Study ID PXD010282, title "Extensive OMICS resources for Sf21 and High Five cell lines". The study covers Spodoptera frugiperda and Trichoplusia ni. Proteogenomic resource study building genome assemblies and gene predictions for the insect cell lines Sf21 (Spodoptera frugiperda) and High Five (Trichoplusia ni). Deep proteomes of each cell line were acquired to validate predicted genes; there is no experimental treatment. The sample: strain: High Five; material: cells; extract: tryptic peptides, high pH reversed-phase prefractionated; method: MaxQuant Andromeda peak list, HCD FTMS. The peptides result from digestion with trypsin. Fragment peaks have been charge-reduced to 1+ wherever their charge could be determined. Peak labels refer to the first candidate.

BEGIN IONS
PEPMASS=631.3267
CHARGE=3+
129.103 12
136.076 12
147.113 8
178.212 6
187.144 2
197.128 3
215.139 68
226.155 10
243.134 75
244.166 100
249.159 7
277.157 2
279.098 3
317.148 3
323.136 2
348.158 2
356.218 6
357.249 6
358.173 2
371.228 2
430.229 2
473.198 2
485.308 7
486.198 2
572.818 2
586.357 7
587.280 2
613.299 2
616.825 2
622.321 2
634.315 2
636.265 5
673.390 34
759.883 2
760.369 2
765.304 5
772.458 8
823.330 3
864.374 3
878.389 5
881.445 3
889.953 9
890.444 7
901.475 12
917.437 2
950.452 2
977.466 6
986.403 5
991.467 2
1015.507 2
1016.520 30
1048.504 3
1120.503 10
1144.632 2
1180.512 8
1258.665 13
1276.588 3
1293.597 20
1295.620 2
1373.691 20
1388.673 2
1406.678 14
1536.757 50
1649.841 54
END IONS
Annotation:
mz,ion
147.113,y1 +K
244.166,y2 +P
357.249,y3 +I
485.308,y5 +GA
586.357,y6 +T
673.390,y7 +S
772.458,y8 +V
1016.520,y10 +DE
1144.632,y11 +K
572.818,y11²⁺
1258.665,y12 +N
1373.691,y13 +D
1536.757,y14 +Y
1649.841,y15 +I
889.953,y16²⁺ +E
243.134,b2 +LE
356.218,b3 +I
634.315,b5 +YD
991.467,b8 +NKD
129.103,y1-H2O
226.155,y2-H2O
759.883,y14-H2O²⁺
760.369,y14-NH3²⁺
215.139,a2
249.159,internal IY-CO
277.157,internal IY
279.098,internal YD
317.148,internal STGA
358.173,internal DNK
473.198,internal DNKD
136.076,imm(Y)
Sequence: LEIYDNKDEVSTGAIPK - very strong
Mods: none
Elemental formula: C83H134N20O30
Precursor error: +0.4 ppm
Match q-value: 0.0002
Organism: Trichoplusia ni
Residues the ladder does not order: G13-A14